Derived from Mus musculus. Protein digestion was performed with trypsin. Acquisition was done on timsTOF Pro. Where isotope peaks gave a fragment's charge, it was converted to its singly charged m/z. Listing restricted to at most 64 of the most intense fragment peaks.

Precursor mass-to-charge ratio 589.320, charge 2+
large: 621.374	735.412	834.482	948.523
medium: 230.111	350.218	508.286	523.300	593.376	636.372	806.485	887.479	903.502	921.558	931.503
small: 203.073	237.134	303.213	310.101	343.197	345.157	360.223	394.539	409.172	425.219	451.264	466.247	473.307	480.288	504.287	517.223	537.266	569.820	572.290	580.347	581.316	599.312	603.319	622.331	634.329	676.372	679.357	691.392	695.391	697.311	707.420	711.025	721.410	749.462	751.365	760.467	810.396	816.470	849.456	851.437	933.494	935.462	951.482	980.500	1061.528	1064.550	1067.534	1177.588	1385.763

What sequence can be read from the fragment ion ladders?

Precursor (2+) at m/z 589.320: neutral mass 1176.625 Da.

b series, N-terminal residue first, counted from a proton (1.007):
b2 237.134: +236.127 = a gap (could be H + V, in either order)
b3 350.218: +113.084 = L/I
b4 451.264: +101.046 = T
b5 508.286: +57.022 = G
b6 621.374: +113.088 = L/I
b7 735.412: +114.038 = N
b8 834.482: +99.070 = V
b9 948.523: +114.041 = N
MH+ less water exceeds the last b ion by 211.10, corresponding to a gap (could be N + P, in either order)

These steps get as far as [236.127 Da]LTGLNVN[211.10 Da], leaving the gaps open. I and L are not distinguished.

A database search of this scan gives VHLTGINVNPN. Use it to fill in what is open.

VH weighs 236.127, for the gap of 236.127.
PN weighs 211.096, for the gap of 211.10.
The whole peptide comes to 1176.625 Da, against 1176.625 measured.

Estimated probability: 99%
Annotation: 230.111 y2+, 237.134 b2+, 350.218 b3+, 451.264 b4+, 508.286 b5+, 593.376 a6+, 621.374 b6+, 707.420 a7+, 735.412 b7+, 806.485 a8+, 816.470 b8-H2O+, 834.482 b8+, 931.503 b9-NH3+, 948.523 b9+, 1061.528 y10-NH3+